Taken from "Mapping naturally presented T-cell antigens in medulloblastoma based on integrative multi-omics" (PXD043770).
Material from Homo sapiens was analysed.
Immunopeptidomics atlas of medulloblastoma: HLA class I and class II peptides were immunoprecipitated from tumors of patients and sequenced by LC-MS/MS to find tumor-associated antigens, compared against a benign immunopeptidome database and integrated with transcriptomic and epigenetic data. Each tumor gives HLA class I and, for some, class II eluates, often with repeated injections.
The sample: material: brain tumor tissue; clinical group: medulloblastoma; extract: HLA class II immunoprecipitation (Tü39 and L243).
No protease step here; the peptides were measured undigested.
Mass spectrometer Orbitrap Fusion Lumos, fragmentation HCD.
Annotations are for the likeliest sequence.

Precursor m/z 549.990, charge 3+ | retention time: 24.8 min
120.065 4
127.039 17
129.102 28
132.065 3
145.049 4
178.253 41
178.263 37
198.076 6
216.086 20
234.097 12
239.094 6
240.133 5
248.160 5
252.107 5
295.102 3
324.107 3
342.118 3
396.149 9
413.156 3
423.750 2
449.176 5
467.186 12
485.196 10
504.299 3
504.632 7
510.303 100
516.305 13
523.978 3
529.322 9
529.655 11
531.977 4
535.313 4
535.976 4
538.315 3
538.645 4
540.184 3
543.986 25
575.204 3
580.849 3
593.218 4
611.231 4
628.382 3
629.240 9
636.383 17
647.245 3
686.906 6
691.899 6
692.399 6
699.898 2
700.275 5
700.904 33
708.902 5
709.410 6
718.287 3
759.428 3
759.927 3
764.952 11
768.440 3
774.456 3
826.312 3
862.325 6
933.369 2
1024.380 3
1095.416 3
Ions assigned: 120.07 y1+ | 248.16 y2+ | 529.32 y9++ | 423.75 b7++ | 636.38 b11++ | 700.90 b12++ | 764.95 b13++ | 708.90 y12-NH3++ | 759.43 y13-NH3++ | 691.90 b12-H2O++ | 543.99 precursor-H2O+++ | 692.40 b12-H2O++ iso1 | 709.41 y12-NH3++ iso1 | 759.93 y13-NH3++ iso1
Proposed sequence: LTGYRVRVTPKEKT
Estimated probability: 90%
Molecular formula: C73H126N22O21
Bonds covered: 5 of 13
Protein: Fibronectin (FN1, P02751)
Position in protein: 1840-1853
Organism: Homo sapiens
Measured neutral mass: 1646.948 Da
Order not fixed by the main ion series: L1-R5, V6-R7, V8-K11